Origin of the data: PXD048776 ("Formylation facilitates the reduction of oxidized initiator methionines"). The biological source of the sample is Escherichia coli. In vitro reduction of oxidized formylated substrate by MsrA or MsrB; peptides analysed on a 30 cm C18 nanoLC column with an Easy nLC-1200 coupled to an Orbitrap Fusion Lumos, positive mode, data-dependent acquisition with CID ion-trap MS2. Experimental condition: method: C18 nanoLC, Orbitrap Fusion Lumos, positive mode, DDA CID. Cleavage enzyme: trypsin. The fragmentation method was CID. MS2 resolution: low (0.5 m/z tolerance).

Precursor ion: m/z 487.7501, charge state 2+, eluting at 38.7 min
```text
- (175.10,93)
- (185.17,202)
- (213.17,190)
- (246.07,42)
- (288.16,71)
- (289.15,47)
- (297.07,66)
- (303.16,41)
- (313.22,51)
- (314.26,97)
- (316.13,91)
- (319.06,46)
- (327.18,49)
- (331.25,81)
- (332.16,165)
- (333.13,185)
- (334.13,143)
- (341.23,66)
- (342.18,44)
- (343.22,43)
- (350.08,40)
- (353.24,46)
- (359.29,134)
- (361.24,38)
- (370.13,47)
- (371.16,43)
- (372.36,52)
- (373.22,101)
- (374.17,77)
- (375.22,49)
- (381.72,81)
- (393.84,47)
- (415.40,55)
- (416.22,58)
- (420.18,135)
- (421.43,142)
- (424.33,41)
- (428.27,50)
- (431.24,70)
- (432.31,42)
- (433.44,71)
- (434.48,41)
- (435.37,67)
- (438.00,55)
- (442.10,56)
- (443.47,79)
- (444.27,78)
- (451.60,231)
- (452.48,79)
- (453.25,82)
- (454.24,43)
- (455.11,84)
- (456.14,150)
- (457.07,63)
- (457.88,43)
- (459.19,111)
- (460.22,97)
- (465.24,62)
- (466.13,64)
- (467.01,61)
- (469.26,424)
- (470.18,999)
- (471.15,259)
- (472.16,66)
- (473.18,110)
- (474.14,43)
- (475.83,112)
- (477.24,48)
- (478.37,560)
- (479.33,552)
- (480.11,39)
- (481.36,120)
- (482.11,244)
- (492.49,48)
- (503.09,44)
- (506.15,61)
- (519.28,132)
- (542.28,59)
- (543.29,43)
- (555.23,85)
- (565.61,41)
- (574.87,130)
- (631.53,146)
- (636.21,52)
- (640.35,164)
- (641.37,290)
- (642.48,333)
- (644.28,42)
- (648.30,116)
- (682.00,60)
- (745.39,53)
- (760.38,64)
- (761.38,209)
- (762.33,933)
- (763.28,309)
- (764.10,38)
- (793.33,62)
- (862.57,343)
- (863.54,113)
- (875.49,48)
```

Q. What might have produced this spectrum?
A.
1) VLNEVTHY, probability 99%

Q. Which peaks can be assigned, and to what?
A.
* 185.17 = a2
* 213.17 = b2
* 319.06 = y2
* 327.18 = b3
* 381.72 = y6 2+
* 420.18 = y3
* 456.14 = b4
* 457.07 = b4 iso1
* 478.37 = p-H2O 2+
* 519.28 = y4
* 555.23 = b5
* 648.30 = y5
* 762.33 = y6
* 763.28 = y6 iso1
* 793.33 = b7
* 875.49 = y7

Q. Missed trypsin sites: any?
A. Zero.